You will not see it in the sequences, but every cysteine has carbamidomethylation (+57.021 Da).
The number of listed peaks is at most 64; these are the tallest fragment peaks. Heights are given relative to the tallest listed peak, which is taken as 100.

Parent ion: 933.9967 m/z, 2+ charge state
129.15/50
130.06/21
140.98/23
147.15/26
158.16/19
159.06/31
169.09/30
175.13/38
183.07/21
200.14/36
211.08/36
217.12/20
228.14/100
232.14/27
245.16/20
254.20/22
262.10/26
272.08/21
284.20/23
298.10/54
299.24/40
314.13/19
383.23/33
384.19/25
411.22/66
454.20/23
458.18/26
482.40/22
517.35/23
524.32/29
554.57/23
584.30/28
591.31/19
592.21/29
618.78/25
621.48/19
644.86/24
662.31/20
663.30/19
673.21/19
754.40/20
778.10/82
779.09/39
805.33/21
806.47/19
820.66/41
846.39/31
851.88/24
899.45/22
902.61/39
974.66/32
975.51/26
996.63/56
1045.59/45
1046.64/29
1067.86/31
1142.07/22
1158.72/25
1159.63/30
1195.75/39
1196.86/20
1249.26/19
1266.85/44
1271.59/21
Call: VQAPAELLAGYYHAVHK
Estimated probability: 0.99
Other candidates: none in contention
Mods: none | Calculated mass: 1865.9788 Da | Cleavages seen: 11 of 16 | Protein: Chorismate synthase (MSMEG_0887, A0QQV2) | Precursor neutral mass: 1865.979 Da | Order taken from the database: V1-Q2, A3-E6, G10-Y11
What each peak is: b2 (228.14), y1-18 (129.15), y9 (1045.59), y15(2+) (820.66), b2-17 (211.08), a2 (200.14), y3 (383.23), y8 (974.66), y9 isotope (1046.64), y1 (147.15), y10 (1158.72), y2 (284.20), y4 (454.20), y7-18 (899.45), y11 (1271.59), y6 (754.40), y5 (591.31)

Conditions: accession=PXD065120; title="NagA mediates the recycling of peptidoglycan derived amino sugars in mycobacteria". Material from Mycolicibacterium smegmatis was analysed. Peptides were produced with trypsin as the protease. MS/MS acquired on Orbitrap Fusion. Fragment tolerance: 0.5 m/z.